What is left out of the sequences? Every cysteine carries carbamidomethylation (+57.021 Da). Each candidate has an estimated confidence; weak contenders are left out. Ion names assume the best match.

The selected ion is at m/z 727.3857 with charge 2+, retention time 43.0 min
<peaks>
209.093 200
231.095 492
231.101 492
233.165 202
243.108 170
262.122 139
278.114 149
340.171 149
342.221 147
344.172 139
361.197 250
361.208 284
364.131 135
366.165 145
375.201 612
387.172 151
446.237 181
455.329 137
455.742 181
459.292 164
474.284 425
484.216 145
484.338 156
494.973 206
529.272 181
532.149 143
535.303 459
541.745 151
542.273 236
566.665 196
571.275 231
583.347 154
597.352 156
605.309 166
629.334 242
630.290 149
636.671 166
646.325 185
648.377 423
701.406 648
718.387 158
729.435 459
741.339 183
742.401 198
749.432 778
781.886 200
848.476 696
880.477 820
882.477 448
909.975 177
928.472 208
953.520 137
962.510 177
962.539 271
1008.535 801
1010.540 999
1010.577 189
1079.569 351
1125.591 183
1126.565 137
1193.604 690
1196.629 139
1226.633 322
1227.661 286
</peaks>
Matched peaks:
535.30	y4
648.38	y5
749.43	y6
880.48	y7
1008.54	y9
1079.57	y10
1193.60	y11
375.20	b3
446.24	b4
233.17	a2
718.39	p-H2O^2
243.11	internal NAG
Likeliest peptide: FINAGAMTIFNVR, secure
Modified residues: none; Formula: C66H104N18O17S; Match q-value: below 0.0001; From protein: Multicopper oxidase PcoA (CCNA_01015, A0A0H3C598); Species: Caulobacter vibrioides; Observed mass: 1452.757 Da

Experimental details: Sample: Caulobacter vibrioides NA1000. Sample conditions: strain: NA1000; material: whole cells. Digestion of the proteins employed trypsin. Acquisition instrument: timsTOF Pro.